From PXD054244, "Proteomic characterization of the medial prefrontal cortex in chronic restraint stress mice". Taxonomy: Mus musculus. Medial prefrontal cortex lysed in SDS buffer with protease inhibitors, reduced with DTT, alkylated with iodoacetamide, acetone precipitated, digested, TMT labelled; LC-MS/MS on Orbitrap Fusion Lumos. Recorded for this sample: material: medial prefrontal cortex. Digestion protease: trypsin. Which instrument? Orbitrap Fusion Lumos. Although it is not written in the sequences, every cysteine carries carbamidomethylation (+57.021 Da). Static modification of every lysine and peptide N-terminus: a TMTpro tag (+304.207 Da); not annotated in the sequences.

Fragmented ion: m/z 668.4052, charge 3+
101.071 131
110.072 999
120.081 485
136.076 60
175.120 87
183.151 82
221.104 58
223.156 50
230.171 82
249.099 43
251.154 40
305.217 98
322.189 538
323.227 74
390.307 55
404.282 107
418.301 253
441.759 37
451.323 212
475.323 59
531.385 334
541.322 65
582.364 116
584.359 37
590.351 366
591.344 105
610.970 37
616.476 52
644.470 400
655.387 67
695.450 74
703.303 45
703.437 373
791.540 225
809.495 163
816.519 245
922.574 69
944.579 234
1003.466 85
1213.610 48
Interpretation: VADLLQHINLMK
How sure: confident, 99%
Other possibilities: none close
PTMs: only the fixed ones | Molecular formula: C78[13C]14H157N19[15N]4O23S | Precursor mass error: +2.2 ppm | Share of listed intensity explained: 51% | Backbone bonds with an ion: 11 of 11 | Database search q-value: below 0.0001 | Protein: Receptor-type tyrosine-protein phosphatase kappa (Ptprk, P35822) | Organism: Mus musculus | Measured neutral mass: 2002.194 Da | Residues whose order the peaks leave open: none
Peak annotations:
101.071 131 Q immonium
110.072 999 H immonium
120.081 485 ?
136.076 60 ?
175.120 87 ?
183.151 82 ?
221.104 58 ?
223.156 50 internal-HI-CO
230.171 82 ?
249.099 43 ?
251.154 40 internal-HI
305.217 98 cleaved tag
322.189 538 ?
323.227 74 ?
390.307 55 ?
404.282 107 b1
418.301 253 ?
441.759 37 ?
451.323 212 y1
475.323 59 b2
531.385 334 ?
541.322 65 b7^2
582.364 116 y2
584.359 37 ?
590.351 366 b3
591.344 105 ?
610.970 37 ?
616.476 52 ?
644.470 400 ?
655.387 67 ?
695.450 74 y3
703.303 45 ?
703.437 373 b4
791.540 225 ?
809.495 163 y4
816.519 245 b5
922.574 69 y5
944.579 234 b6
1003.466 85 ?
1213.610 48 ?